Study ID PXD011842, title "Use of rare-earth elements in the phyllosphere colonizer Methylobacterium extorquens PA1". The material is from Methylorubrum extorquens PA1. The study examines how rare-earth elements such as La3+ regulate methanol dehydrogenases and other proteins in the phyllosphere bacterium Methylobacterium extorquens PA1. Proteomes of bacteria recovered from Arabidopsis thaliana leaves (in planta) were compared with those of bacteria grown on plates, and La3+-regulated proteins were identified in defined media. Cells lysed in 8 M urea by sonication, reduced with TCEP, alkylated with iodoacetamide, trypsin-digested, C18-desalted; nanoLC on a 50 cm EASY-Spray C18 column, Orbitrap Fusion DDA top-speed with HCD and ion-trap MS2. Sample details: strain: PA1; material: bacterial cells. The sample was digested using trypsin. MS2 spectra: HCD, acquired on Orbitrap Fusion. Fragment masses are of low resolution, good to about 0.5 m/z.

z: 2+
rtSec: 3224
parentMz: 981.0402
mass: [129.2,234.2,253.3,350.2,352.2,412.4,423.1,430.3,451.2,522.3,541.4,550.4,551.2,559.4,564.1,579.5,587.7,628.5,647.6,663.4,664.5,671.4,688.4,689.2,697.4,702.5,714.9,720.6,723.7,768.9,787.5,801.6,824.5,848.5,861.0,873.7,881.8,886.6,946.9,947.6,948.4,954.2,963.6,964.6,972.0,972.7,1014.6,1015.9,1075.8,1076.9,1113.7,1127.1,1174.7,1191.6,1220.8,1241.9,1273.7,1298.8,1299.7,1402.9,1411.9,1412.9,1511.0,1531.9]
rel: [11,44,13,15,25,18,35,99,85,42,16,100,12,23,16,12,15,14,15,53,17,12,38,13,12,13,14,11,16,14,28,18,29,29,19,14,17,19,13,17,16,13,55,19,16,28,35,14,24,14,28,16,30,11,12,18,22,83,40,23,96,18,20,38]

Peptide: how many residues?
Residues: 18.

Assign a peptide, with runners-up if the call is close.
VVDHVLGQVQVVEEPVSK (high, 99%)

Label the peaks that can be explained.
234.2 y2+ | 430.3 y4+ | 559.4 y5+ | 688.4 y6+ | 787.5 y7+ | 886.6 y8+ | 1014.6 y9+ | 1113.7 y10+ | 1298.8 y12+ | 1411.9 y13+ | 1511.0 y14+ | 824.5 y15++ | 451.2 b4+ | 550.4 b5+ | 663.4 b6+ | 848.5 b8+ | 947.6 b9+ | 1075.8 b10+ | 1174.7 b11+ | 1273.7 b12+ | 1402.9 b13+ | 1531.9 b14+ | 129.2 y1-H2O+ | 412.4 y4-H2O+ | 541.4 y5-H2O+ | 671.4 y6-NH3+ | 702.5 b7-H2O+ | 522.3 a5+ | 972.0 prec-H2O++ | 551.2 b5+ isotope | 664.5 b6+ isotope | 689.2 y6+ isotope | 1076.9 b10+ isotope | 1299.7 y12+ isotope | 1412.9 y13+ isotope

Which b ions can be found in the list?
b4, b5, b6, b8, b9, b10, b11, b12, b13 and b14.

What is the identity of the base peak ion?
m/z 550.4 is due to b5+, that is, the first 5 residues (VVDHV), charge 1+.